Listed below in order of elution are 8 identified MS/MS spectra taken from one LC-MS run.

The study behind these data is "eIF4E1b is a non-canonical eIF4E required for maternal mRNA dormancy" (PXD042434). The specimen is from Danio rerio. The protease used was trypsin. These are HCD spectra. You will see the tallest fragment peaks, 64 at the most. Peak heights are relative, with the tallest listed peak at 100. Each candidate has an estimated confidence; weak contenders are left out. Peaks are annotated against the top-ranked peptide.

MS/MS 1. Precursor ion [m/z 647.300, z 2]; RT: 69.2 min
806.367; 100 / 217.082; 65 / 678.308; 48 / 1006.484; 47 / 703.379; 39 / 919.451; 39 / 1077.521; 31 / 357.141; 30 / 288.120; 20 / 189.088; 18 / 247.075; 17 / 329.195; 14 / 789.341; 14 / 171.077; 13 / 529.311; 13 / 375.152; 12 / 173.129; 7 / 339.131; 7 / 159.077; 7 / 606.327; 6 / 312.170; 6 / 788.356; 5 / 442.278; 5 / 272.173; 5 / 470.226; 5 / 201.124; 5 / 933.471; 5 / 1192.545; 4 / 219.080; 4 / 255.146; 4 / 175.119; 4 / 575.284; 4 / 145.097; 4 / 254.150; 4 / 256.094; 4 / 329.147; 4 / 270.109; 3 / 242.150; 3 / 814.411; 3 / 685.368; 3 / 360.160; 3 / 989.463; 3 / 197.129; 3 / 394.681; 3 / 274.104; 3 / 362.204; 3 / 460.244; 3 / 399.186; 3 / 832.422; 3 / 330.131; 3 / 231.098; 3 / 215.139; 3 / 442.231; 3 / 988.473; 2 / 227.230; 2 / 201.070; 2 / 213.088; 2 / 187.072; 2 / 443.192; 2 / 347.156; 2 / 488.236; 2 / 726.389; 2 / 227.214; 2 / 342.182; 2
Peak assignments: 175.12 y1+ +R, 272.17 y2+ +P, 329.20 y3+ +G, 442.28 y4+ +L, 529.31 y5+ +S, 678.31 y6+ +C[+45.9877], 806.37 y7+ +Q, 919.45 y8+ +I, 1006.48 y9+ +S, 1077.52 y10+ +A, 1192.55 y11+ +D, 217.08 b2+ +TD, 288.12 b3+ +A, 375.15 b4+ +S, 488.24 b5+ +I, 255.15 y2-NH3+, 312.17 y3-NH3+, 788.36 y7-H2O+, 789.34 y7-NH3+, 394.68 y7-H2O++, 988.47 y9-H2O+, 989.46 y9-NH3+, 270.11 b3-H2O+, 357.14 b4-H2O+, 470.23 b5-H2O+, 189.09 a2+, 347.16 a4+, 460.24 a5+, 159.08 int(AS), 173.13 int(SI-CO), 187.07 int(DA), 201.12 int(SI), 242.15 int(IQ), 256.09 int(DAS-H2O), 274.10 int(DAS)
Candidates:
1) TDASIQC[+45.9877]SLGPR, 90%
Species: Danio rerio

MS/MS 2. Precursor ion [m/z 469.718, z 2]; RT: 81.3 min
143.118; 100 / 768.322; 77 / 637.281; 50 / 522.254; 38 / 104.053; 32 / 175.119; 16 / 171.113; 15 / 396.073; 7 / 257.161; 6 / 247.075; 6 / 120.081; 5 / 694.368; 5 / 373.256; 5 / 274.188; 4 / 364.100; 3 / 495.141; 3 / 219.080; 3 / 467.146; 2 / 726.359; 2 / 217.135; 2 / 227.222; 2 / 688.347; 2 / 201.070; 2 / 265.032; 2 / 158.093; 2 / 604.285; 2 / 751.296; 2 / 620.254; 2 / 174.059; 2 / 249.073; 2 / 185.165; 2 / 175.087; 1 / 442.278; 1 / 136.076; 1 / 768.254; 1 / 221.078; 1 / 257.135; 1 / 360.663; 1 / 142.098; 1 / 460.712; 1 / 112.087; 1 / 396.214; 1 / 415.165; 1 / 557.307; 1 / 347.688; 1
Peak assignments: 175.12 y1+ +R, 274.19 y2+ +V, 373.26 y3+ +V, 522.25 y4+ +C[+45.9877], 637.28 y5+ +D, 768.32 y6+ +M, 171.11 b2+ +GI, 158.09 y1-NH3+, 257.16 y2-NH3+, 620.25 y5-NH3+, 751.30 y6-NH3+, 143.12 a2+, 460.71 prec-H2O++, 219.08 int(MD-CO), 221.08 int(C[+45.9877]V-CO), 247.08 int(MD), 249.07 int(C[+45.9877]V), 265.03 int(DC[+45.9877]), 364.10 int(DC[+45.9877]V), 396.07 int(MDC[+45.9877]), 495.14 int(MDC[+45.9877]V), 104.05 M immonium, 112.09 R-NH3 immonium
Candidates:
1) GIMDC[+45.9877]VVR, 90%
Species: Danio rerio

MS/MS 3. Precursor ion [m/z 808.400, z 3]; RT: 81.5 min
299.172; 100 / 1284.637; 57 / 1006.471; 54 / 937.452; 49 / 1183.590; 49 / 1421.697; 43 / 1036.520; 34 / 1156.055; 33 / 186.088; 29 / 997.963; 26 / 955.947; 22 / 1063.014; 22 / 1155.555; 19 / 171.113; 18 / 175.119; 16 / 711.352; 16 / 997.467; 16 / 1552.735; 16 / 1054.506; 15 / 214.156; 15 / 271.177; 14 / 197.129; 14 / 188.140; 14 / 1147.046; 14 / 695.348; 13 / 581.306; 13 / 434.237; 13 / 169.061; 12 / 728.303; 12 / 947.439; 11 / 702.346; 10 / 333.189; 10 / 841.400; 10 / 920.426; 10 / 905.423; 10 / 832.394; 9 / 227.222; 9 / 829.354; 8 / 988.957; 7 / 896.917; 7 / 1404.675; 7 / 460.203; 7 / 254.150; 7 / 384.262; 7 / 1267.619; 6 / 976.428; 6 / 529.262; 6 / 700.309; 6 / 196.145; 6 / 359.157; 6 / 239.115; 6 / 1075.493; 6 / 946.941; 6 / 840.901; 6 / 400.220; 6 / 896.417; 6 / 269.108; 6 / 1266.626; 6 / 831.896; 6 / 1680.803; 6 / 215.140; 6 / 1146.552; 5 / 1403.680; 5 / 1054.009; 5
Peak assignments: 175.12 y1+ +R, 333.19 y3+ +SA, 434.24 y4+ +T, 581.31 y5+ +F, 695.35 y6+ +N, 937.45 y8+ +QN, 1036.52 y9+ +V, 1183.59 y10+ +F, 1284.64 y11+ +T, 1421.70 y12+ +H, 711.35 y12++, 1552.74 y13+ +M, 1680.80 y14+ +Q, 840.90 y14++, 905.42 y15++ +E, 955.95 y16++ +T, 1006.47 y17++ +T, 1063.01 y18++ +I, 1155.56 y20++ +GQ, 171.11 b2+ +IG, 299.17 b3+ +Q, 920.43 y8-NH3+, 1266.63 y11-H2O+, 1267.62 y11-NH3+, 1403.68 y12-H2O+, 1404.68 y12-NH3+, 702.35 y12-H2O++, 831.90 y14-H2O++, 832.39 y14-NH3++, 896.42 y15-H2O++, 896.92 y15-NH3++, 946.94 y16-H2O++, 947.44 y16-NH3++, 997.47 y17-H2O++, 997.96 y17-NH3++, 1054.01 y18-H2O++, 1054.51 y18-NH3++, 1146.55 y20-H2O++, 1147.05 y20-NH3++, 271.18 a3+, 186.09 int(GQ), 197.13 int(IT-H2O), 215.14 int(IT), 239.12 int(HT), 269.11 int(MH), 359.16 int(TEQ), 400.22 int(GQIT), 460.20 int(TTEQ), 841.40 y14++ 13C, 1156.06 y20++ 13C
Candidates:
1) IGQITTEQMHTFVQNNFTSAR, 99%
Elemental formula: C104H163N31O34S; Explained intensity: 88%; Backbone bonds with an ion: 18 of 20; Species: Danio rerio; Order not shown by the fragments: Q14-N15, S19-A20

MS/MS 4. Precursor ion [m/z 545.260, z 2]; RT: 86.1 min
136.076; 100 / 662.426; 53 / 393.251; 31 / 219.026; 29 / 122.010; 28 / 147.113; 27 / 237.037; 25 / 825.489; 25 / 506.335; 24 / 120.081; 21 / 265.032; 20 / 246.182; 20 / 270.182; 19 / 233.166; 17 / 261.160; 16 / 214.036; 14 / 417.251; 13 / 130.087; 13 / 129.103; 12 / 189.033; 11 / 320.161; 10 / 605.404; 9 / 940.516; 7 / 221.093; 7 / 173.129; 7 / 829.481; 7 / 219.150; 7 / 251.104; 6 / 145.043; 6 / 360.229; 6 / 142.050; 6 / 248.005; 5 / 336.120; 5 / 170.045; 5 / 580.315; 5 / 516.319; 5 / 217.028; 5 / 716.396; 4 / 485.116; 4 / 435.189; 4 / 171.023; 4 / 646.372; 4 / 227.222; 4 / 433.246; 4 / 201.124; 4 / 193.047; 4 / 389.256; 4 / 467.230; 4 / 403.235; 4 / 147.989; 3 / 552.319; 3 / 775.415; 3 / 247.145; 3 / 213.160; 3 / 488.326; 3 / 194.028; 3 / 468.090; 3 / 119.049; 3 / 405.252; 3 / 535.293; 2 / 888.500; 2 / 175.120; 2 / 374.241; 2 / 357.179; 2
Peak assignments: 147.11 y1+ +K, 246.18 y2+ +V, 393.25 y3+ +F, 506.34 y4+ +I, 605.40 y5+ +V, 662.43 y6+ +G, 825.49 y7+ +Y, 940.52 y8+ +D, 265.03 b2+ +C[+45.9877]D, 485.12 b4+ +YG, 129.10 y1-H2O+, 130.09 y1-NH3+, 488.33 y4-H2O+, 122.01 a1+, 237.04 a2+, 213.16 int(VI), 219.15 int(FV-CO), 221.09 int(YG), 233.17 int(IF-CO), 247.15 int(FV), 261.16 int(IF), 270.18 int(GVI), 320.16 int(YGV), 336.12 int(DYG), 360.23 int(VIF), 417.25 int(GVIF), 433.25 int(YGVI), 435.19 int(DYGV), 120.08 F immonium, 136.08 Y immonium
Candidates:
1) C[+45.9877]DYGVIFVK, 90%
Species: Danio rerio

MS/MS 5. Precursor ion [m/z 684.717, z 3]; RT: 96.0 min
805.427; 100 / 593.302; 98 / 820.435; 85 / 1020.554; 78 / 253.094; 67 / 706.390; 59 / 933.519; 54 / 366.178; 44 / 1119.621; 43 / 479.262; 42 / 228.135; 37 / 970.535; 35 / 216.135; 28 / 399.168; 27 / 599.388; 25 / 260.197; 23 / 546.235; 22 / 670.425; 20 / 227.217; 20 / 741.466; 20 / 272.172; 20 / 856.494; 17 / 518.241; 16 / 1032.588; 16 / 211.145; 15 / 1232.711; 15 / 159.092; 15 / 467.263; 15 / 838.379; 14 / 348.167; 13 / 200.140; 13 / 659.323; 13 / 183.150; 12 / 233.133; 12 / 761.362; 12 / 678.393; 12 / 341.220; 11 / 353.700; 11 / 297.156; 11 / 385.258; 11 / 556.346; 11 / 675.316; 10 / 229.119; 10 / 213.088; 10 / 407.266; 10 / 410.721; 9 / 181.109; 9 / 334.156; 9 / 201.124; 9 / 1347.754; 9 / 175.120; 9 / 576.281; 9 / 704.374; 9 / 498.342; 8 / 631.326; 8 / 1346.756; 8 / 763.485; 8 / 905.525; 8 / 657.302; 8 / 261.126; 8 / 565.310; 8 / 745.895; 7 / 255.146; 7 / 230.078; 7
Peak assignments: 260.20 y2+ +LK, 407.27 y3+ +F, 805.43 y6+ +PDW, 1020.55 y8+ +SK, 1232.71 y10+ +LV, 1346.76 y11+ +N, 253.09 b2+ +HD, 366.18 b3+ +I, 479.26 b4+ +I, 593.30 b5+ +N, 297.16 b5++, 706.39 b6+ +I, 353.70 b6++, 820.44 b7+ +N, 410.72 b7++, 933.52 b8+ +L, 467.26 b8++, 1032.59 b9+ +V, 1119.62 b10+ +S, 348.17 b3-H2O+, 576.28 b5-NH3+, 565.31 a5+, 678.39 a6+, 905.53 a8+, 200.14 int(IN-CO), 201.12 int(DI-CO), 213.09 int(PD), 216.14 int(SK), 228.14 int(IN), 229.12 int(DI), 334.16 int(WF), 341.22 int(IIN), 399.17 int(PDW), 546.24 int(PDWF), 659.32 int(PDWFL), 159.09 W immonium, 1347.75 y11+ 13C
Candidates:
1) HDIININLVSKPDWFLK, 99%
Elemental formula: C97H150N24O25; Explained intensity: 74%; Backbone bonds with an ion: 12 of 16; Species: Danio rerio; Order not shown by the fragments: H1-D2, P12-W14, L16-K17

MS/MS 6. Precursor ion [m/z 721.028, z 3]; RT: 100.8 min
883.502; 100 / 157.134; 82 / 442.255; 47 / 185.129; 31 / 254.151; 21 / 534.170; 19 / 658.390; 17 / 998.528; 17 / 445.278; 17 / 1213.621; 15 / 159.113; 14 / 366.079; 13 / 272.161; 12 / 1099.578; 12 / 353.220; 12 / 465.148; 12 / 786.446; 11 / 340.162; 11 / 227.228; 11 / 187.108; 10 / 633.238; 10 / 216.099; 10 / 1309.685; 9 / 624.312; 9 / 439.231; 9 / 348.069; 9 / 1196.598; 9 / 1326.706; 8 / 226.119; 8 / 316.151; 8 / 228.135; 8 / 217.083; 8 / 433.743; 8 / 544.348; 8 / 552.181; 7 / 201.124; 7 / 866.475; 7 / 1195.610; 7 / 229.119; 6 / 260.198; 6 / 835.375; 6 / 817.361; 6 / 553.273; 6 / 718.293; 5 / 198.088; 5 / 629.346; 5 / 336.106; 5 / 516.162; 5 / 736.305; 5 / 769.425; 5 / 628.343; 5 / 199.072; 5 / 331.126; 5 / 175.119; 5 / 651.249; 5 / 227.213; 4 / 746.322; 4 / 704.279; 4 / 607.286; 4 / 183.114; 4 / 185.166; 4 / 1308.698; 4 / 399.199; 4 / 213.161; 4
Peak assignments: 260.20 y2+ +LK, 445.28 y4+ +NA, 544.35 y5+ +V, 658.39 y6+ +N, 786.45 y7+ +Q, 883.50 y8+ +P, 442.26 y8++, 998.53 y9+ +D, 1099.58 y10+ +T, 1213.62 y11+ +N, 1326.71 y12+ +L, 185.13 b2+ +AI, 272.16 b3+ +S, 736.31 b7+, 835.38 b8+ +V, 769.43 y7-NH3+, 866.48 y8-NH3+, 433.74 y8-NH3++, 1195.61 y11-H2O+, 1196.60 y11-NH3+, 1308.70 y12-H2O+, 1309.69 y12-NH3+, 254.15 b3-H2O+, 353.22 b4-H2O+, 718.29 b7-H2O+, 817.36 b8-H2O+, 157.13 a2+, 159.11 int(SV-CO), 183.11 int(IS-H2O), 185.17 int(VL-CO), 187.11 int(SV), 198.09 int(NT-H2O), 199.07 int(SE-H2O), 201.12 int(IS), 213.16 int(VL), 216.10 int(NT), 217.08 int(SE), 226.12 int(PQ), 228.14 int(LN), 229.12 int(EV), 316.15 int(SEV), 331.13 int(NTD), 336.11 int(SVC[+45.9877]), 340.16 int(PQN), 348.07 int(C[+45.9877]SE-H2O), 366.08 int(C[+45.9877]SE), 399.20 int(NVNA), 439.23 int(PQNV), 465.15 int(VC[+45.9877]SE), 553.27 int(PQNVN), 624.31 int(PQNVNA)
Candidates:
1) AISVC[+45.9877]SEVLNTDPQNVNALK, 90%
Species: Danio rerio

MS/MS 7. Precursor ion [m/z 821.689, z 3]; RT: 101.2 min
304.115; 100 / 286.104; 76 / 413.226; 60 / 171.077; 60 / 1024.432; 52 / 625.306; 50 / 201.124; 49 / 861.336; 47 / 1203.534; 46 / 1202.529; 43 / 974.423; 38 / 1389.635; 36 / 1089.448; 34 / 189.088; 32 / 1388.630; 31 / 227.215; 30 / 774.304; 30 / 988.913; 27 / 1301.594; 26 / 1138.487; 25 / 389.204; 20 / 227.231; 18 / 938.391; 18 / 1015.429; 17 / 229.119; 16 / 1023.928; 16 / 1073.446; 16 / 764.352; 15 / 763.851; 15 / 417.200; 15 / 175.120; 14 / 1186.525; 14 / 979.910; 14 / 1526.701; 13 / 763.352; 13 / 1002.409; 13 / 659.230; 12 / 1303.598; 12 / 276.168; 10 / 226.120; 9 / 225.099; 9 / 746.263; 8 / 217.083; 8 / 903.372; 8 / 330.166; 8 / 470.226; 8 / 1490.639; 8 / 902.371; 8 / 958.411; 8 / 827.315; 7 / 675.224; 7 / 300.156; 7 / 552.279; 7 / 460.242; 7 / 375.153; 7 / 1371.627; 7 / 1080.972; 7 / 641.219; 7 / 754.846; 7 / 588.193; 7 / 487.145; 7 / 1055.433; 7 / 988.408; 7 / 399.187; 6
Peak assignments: 175.12 y1+ +R, 276.17 y2+ +T, 413.23 y3+ +H, 625.31 y5+ +PD, 774.30 y6+ +C[+45.9877], 861.34 y7+ +S, 974.42 y8+ +L, 1089.45 y9+ +D, 1202.53 y10+ +L, 1301.59 y11+ +V, 1388.63 y12+ +S, 763.35 y13++ +H, 902.37 y15++ +C[+45.9877]E, 988.41 y17++ +TA, 1023.93 y18++ +A, 189.09 b2+ +ST, 304.12 b3+ +D, 417.20 b4+ +I, 979.91 y17-NH3++, 1015.43 y18-NH3++, 171.08 b2-H2O+, 286.10 b3-H2O+, 399.19 b4-H2O+, 470.23 b5-H2O+, 389.20 a4+, 201.12 int(LS), 217.08 int(TD), 225.10 int(HS), 229.12 int(DI), 300.16 int(DIA), 330.17 int(TDI), 487.15 int(AC[+45.9877]EH), 763.85 y13++ 13C, 764.35 y13++ 13C2, 1203.53 y10+ 13C, 1389.64 y12+ 13C
Candidates:
1) STDIATAC[+45.9877]EHSVLDLSC[+45.9877]PDHTR, 90%

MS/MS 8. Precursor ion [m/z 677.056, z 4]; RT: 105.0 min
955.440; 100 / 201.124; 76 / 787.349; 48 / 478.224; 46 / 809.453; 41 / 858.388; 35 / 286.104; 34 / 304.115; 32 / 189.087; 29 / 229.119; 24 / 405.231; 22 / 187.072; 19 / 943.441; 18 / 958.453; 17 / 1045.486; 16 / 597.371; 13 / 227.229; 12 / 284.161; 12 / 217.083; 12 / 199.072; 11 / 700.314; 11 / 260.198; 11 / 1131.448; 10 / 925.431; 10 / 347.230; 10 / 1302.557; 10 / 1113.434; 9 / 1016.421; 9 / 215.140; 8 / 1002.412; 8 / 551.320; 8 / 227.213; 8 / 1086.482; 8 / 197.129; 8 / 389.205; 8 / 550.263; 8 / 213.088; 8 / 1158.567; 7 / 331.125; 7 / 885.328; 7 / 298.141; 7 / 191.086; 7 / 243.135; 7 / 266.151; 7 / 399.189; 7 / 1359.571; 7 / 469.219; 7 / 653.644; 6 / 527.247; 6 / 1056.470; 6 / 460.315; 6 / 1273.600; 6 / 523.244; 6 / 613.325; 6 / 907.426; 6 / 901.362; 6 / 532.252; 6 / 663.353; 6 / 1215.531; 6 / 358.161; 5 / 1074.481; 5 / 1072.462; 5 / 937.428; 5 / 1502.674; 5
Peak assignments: 260.20 y2+ +IK, 460.32 y4+ +TV, 597.37 y5+ +H, 809.45 y7+ +PD, 405.23 y7++, 958.45 y8+ +C[+45.9877], 1045.49 y9+ +S, 523.24 y9++, 1158.57 y10+ +L, 1273.60 y11+ +D, 189.09 b2+ +ST, 304.12 b3+ +D, 286.10 b3-H2O+, 399.19 b4-H2O+, 700.31 b7-H2O+, 358.16 int(DIE), 550.26 int(PDHTV)
Candidates:
1) STDIETAC[+45.9877]EHSVLDLSC[+45.9877]PDHTVIK, 90%
Species: Danio rerio